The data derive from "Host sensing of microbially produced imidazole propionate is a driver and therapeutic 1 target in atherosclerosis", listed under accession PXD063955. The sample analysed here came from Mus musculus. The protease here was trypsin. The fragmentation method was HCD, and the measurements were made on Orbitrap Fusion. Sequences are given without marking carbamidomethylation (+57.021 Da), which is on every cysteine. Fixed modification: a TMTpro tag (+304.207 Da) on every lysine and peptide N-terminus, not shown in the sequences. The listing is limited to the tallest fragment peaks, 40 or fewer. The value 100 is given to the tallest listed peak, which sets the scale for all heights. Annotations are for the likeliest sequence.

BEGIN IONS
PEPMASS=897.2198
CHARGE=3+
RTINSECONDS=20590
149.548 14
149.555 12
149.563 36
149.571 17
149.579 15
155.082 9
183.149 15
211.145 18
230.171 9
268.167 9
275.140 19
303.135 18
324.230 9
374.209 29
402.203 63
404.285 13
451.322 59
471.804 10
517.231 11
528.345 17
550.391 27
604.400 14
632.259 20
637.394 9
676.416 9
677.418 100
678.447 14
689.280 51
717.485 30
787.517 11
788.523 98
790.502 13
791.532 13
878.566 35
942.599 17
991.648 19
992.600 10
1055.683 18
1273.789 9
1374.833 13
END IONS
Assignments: y1 +K (451.322) | y3 +PE (677.418) | y4 +L (790.502) | y6 +TT (992.600) | b1 +V (404.285) | b3 +VT (604.400) | b4 +I (717.485) | b5 +A (788.523) | b7 +PG (942.599) | b8 +L (1055.683) | b10 +FA (1273.789) | b11 +T (1374.833) | internal PG (155.082) | internal PL-CO (183.149) | internal PL (211.145) | internal PGL (268.167) | internal PLL (324.230)
Interpretation: VVTIAPGLFATPLLTTLPEK
How sure: almost certain
Error: +1.8 ppm | Matched intensity: 49% | Bonds covered: 12 of 19 | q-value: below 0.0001 | Protein's organism: Mus musculus